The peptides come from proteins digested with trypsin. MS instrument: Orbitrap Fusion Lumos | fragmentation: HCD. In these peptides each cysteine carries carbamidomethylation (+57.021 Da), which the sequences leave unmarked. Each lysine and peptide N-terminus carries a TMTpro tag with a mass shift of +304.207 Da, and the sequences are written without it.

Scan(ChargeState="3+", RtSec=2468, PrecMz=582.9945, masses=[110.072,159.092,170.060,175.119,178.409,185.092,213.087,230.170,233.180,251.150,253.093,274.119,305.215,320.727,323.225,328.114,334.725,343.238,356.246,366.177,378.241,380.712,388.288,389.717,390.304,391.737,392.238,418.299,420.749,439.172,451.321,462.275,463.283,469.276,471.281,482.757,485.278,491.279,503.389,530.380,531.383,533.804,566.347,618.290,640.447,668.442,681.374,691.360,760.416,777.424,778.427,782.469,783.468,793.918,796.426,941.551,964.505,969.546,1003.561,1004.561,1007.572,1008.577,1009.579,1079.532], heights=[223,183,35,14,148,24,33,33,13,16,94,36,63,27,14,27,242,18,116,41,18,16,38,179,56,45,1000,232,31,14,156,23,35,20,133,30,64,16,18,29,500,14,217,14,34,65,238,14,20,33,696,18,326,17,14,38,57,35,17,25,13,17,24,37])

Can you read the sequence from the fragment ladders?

At charge 3+, a precursor m/z of 582.9945 gives a neutral mass of 1745.962 Da.

From a start of water plus a proton (19.018), the y ions read from the C-terminal end:
y1 451.321: +432.303 = K(+304.21)
y2 566.347: +115.026 = D
y3 681.374: +115.027 = D
y4 778.427: +97.053 = P
y5 964.505: +186.078 = W
y6 1079.532: +115.027 = D
Last y ion to MH+: 667.44 = a gap of unknown composition

b series read N-terminus first; origin at a proton (1.007):
b1 418.299: +417.292 = L/I with the terminal +304.21
b2 531.383: +113.084 = L/I
b3 668.442: +137.059 = H
b4 783.468: +115.026 = D
b5 969.546: +186.078 = W

The spectrum is assigned to ILHDWPDDK, calculated mass 1745.960 Da. The steps do not tell L from I, so the letters chosen there are not shown by the ladders.

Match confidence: 0.99
Annotated peaks:
| m/z | ion |
|---|---|
| 451.321 | y1 |
| 566.347 | y2 |
| 681.374 | y3 |
| 778.427 | y4 |
| 389.717 | y4(2+) |
| 964.505 | y5 |
| 482.757 | y5(2+) |
| 1079.532 | y6 |
| 418.299 | b1 |
| 531.383 | b2 |
| 668.442 | b3 |
| 334.725 | b3(2+) |
| 783.468 | b4 |
| 392.238 | b4(2+) |
| 969.546 | b5 |
| 485.278 | b5(2+) |
| 533.804 | b6(2+) |
| 760.416 | y4-18 |
| 380.712 | y4-18(2+) |
| 390.304 | a1 |
| 503.389 | a2 |
| 640.447 | a3 |
| 941.551 | a5 |
| 185.092 | PD-28 internal |
| 213.087 | PD internal |
| 251.150 | LH internal |
| 253.093 | HD internal |
| 328.114 | PDD internal |
| 366.177 | LHD internal |
| 439.172 | HDW internal |
| 110.072 | imm(H) |
| 159.092 | imm(W) |
| 305.215 | tag ion |